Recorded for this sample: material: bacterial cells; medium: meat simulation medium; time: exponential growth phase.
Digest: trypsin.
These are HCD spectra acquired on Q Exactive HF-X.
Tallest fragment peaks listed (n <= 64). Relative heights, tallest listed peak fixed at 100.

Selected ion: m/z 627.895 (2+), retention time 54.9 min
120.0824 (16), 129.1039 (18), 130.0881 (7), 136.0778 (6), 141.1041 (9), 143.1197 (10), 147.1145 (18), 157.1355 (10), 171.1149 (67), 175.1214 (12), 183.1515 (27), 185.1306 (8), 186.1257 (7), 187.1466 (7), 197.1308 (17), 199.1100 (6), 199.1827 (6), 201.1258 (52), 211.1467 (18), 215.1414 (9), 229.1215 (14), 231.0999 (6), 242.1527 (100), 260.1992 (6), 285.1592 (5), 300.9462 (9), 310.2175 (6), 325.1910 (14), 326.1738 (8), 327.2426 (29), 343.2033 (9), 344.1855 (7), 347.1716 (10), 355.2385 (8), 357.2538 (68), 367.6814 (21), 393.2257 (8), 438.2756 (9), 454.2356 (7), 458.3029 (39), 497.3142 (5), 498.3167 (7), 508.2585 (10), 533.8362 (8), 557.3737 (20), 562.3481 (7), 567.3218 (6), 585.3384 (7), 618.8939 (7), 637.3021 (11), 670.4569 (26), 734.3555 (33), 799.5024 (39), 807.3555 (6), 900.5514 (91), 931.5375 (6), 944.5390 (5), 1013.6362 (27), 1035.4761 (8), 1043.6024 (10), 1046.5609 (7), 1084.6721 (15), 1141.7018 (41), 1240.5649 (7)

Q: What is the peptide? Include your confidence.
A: IGALTEIVTPLK
Match confidence: high, 99%
Runners-up: nothing close

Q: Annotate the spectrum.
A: {"129.1039": "y1-H2O", "130.0881": "y1-NH3", "143.1197": "a2", "147.1145": "y1", "157.1355": "internal AL-CO", "171.1149": "b2", "183.1515": "internal PL-CO", "185.1306": "internal AL", "187.1466": "internal LT-CO", "197.1308": "internal LT-H2O", "199.1100": "internal TP", "201.1258": "internal VT", "211.1467": "internal PL", "215.1414": "internal LT", "231.0999": "internal TE", "242.1527": "b3", "260.1992": "y2", "326.1738": "internal LTE-H2O", "327.2426": "a4", "343.2033": "internal GALT", "344.1855": "internal LTE", "355.2385": "b4", "357.2538": "y3", "438.2756": "b5-H2O", "458.3029": "y4", "498.3167": "y9-H2O(2+)", "533.8362": "y10-H2O(2+)", "557.3737": "y5", "562.3481": "y11-H2O(2+)", "567.3218": "b6-H2O", "618.8939": "precursor-H2O(2+)", "670.4569": "y6", "799.5024": "y7", "900.5514": "y8", "1013.6362": "y9", "1084.6721": "y10", "1141.7018": "y11"}
Further peaks fit a co-eluting peptide: DILDGKYDDLPEDAFR, 3+, precursor 627.97. Ions: y1 175.1214, b2 229.1215, y4 508.2585, y5 637.3021, y6 734.3555, b9 1035.4761, y10 1240.5649